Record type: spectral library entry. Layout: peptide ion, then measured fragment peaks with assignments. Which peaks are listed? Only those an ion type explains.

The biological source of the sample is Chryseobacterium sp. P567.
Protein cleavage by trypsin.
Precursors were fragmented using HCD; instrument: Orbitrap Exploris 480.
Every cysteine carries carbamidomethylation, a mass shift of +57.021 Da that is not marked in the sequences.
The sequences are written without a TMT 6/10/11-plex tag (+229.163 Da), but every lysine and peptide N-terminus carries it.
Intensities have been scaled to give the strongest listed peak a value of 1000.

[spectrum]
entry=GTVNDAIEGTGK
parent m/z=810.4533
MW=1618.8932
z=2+
[230.170, 1000] whole tag,
[287.191, 73] b1,
[360.245, 66] a2,
[376.276, 413] y1,
[388.240, 207] b2,
[433.297, 170] y2,
[459.313, 75] a3,
[487.308, 146] b3,
[534.346, 74] y3,
[591.366, 481] y4,
[601.350, 114] b4,
[702.399, 56] y5-H2O,
[716.377, 678] b5,
[720.408, 290] y5,
[787.412, 352] b6,
[801.448, 372] parent-H2O(2+),
[801.942, 481] parent-NH3(2+),
[833.491, 246] y6,
[872.504, 57] a7,
[900.498, 200] b7,
[904.528, 416] y7,
[1019.553, 103] y8,
[1029.542, 252] b8,
[1086.556, 67] b9,
[1116.572, 135] y9-NH3,
[1133.599, 178] y9,
[1187.608, 55] b10,
[1232.672, 70] y10,
[1244.633, 143] b11
Est. probability: 0.99

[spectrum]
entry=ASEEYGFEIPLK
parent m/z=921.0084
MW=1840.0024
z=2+
[120.081, 52] Imm-F,
[136.075, 11] Imm-Y,
[205.097, 10] GF internal,
[230.170, 369] whole tag,
[273.212, 70] a1,
[301.207, 140] b1,
[334.139, 15] GFE internal,
[360.244, 18] a2,
[376.275, 331] y1,
[388.239, 70] b2,
[489.287, 52] a3,
[489.358, 36] y2,
[497.203, 16] EYGF internal,
[517.281, 143] b3,
[568.400, 14] y3-H2O,
[586.412, 1000] y3,
[618.329, 89] a4,
[646.324, 263] b4,
[699.496, 162] y4,
[781.391, 61] a5,
[809.386, 149] b5,
[828.538, 72] y5,
[866.407, 174] b6,
[912.001, 104] parent-H2O(2+),
[975.604, 39] y6,
[985.483, 76] a7,
[1013.476, 174] b7,
[1032.627, 113] y7,
[1114.524, 94] a8,
[1124.506, 27] b8-H2O,
[1142.519, 638] b8,
[1195.691, 86] y8,
[1227.608, 63] a9,
[1237.589, 20] b9-H2O,
[1255.603, 380] b9,
[1324.733, 40] y9,
[1352.659, 16] b10,
[1437.751, 13] a11,
[1453.774, 16] y10,
[1465.742, 42] b11,
[1540.809, 45] y11
Est. probability: 0.99

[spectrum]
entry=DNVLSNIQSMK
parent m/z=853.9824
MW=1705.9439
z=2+
[230.170, 1000] whole tag,
[345.197, 465] b1,
[376.276, 613] y1,
[431.245, 140] a2,
[459.240, 636] b2,
[507.316, 333] y2,
[530.313, 599] a3,
[558.308, 824] b3,
[594.348, 637] y3,
[643.396, 132] a4,
[671.392, 687] b4,
[704.397, 67] y4-H2O,
[705.380, 113] y4-NH3,
[722.406, 534] y4,
[740.413, 60] b5-H2O,
[758.423, 323] b5,
[835.489, 278] y5,
[844.471, 96] a6,
[844.973, 305] parent-H2O(2+),
[845.466, 843] parent-NH3(2+),
[872.466, 620] b6,
[932.507, 40] y6-NH3,
[949.532, 313] y6,
[957.555, 120] a7,
[985.550, 416] b7,
[1019.542, 39] y7-NH3,
[1036.564, 759] y7,
[1085.613, 50] a8,
[1113.608, 327] b8,
[1149.649, 589] y8,
[1182.631, 50] b9-H2O,
[1183.616, 45] b9-NH3,
[1200.642, 172] b9,
[1248.719, 125] y9,
[1313.673, 61] b10-H2O,
[1331.682, 107] b10,
[1362.762, 216] y10
Est. probability: 0.99